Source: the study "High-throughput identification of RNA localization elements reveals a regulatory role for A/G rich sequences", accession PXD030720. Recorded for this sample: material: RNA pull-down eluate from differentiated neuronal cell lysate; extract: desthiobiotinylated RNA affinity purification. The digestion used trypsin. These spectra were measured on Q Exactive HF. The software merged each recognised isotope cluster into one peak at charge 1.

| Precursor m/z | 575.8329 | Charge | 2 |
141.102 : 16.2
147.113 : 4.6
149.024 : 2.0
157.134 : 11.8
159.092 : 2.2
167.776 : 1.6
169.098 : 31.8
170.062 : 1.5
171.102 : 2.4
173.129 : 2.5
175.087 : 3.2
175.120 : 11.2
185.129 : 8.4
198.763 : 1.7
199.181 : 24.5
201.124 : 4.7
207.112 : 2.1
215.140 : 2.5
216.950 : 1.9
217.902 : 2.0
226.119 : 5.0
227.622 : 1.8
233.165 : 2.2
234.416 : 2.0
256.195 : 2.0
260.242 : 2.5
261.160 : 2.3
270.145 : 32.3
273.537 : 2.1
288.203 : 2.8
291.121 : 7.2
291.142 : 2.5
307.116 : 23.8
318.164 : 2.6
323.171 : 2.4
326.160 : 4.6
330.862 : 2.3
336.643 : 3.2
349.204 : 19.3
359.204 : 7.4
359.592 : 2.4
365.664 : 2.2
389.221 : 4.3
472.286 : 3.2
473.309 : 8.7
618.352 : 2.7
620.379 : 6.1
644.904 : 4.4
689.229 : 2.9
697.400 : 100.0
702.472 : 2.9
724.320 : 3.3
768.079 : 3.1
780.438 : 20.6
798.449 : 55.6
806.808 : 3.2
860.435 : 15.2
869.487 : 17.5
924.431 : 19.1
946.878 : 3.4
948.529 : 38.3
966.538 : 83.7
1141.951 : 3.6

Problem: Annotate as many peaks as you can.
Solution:
m/z 175.120: y1 +R
m/z 359.204: y3 +PS
m/z 472.286: y4 +L
m/z 697.400: y6 +PQ
m/z 349.204: y6²⁺
m/z 798.449: y7 +T
m/z 869.487: y8 +A
m/z 966.538: y9 +P
m/z 185.129: b2 +AL
m/z 780.438: y7-H2O
m/z 948.529: y9-H2O
m/z 157.134: a2
m/z 141.102: internal PA-CO
m/z 169.098: internal PA
m/z 226.119: internal PQ
m/z 270.145: internal PAT

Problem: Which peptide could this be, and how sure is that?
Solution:
1. ALPATPQLPSR | confident

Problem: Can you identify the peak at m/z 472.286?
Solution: The ion y4 accounts for m/z 472.286: the last 4 residues (LPSR), charge 1+.

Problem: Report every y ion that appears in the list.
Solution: y1, y3, y4, y6, y7, y8 and y9.